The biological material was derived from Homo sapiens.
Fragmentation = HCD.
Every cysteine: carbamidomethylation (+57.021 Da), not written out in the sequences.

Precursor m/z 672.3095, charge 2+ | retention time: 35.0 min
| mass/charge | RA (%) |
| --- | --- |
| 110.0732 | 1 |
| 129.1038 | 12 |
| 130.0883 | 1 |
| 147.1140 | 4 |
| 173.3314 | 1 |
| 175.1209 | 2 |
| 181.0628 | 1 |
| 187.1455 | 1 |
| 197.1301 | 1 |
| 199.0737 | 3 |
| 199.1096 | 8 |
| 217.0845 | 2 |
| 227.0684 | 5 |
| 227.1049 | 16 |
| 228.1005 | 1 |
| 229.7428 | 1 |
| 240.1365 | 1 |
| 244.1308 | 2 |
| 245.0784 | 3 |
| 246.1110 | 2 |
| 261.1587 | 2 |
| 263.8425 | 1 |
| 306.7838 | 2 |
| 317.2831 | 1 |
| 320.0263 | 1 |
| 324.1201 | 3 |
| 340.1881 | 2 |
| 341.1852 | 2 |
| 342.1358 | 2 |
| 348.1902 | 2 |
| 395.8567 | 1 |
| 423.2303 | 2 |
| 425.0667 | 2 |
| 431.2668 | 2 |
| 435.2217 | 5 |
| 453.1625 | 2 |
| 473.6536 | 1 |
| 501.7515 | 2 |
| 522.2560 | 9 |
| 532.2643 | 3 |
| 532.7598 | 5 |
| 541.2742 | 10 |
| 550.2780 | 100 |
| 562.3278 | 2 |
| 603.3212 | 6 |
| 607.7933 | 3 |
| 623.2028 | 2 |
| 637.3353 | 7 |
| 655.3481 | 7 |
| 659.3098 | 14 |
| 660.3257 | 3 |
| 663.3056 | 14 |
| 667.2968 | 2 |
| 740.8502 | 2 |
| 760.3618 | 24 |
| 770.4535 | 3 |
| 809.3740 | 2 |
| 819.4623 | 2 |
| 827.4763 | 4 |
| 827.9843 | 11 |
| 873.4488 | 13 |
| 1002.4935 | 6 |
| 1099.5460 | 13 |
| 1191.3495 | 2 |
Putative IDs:
1. EDPELTHSSSNK	99%
Modifications: none | Molecular formula: C54H86N16O24 | Monoisotopic mass: 1342.6001 Da | Mass error: +3.2 ppm | Intensity explained: 76% | Cleavages seen: 11 of 11 | Species: Homo sapiens | Precursor neutral mass: 1342.604 Da
Explained peaks: 550.2780 = y10++ | 760.3618 = y7+ | 227.1049 = PE internal | 659.3098 = y6+ | 663.3056 = precursor-H2O++ | 1099.5460 = y10+ | 873.4488 = y8+ | 129.1038 = y1-H2O+ | 541.2742 = y10-H2O++ | 522.2560 = y5+ | 199.1096 = PE-CO internal | 1002.4935 = y9+ | 227.0684 = b2-H2O+ | 435.2217 = y4+ | 147.1140 = y1+ | 324.1201 = b3-H2O+ | 607.7933 = y11++ | 245.0784 = b2+ | 667.2968 = b6-H2O+ | 340.1881 = PEL internal | 348.1902 = y3+ | 501.7515 = y9++ | 217.0845 = a2+ | 453.1625 = b4-H2O+ | 244.1308 = y2-NH3+ | 261.1587 = y2+ | 342.1358 = b3+ | 110.0732 = H immonium | 130.0883 = y1-NH3+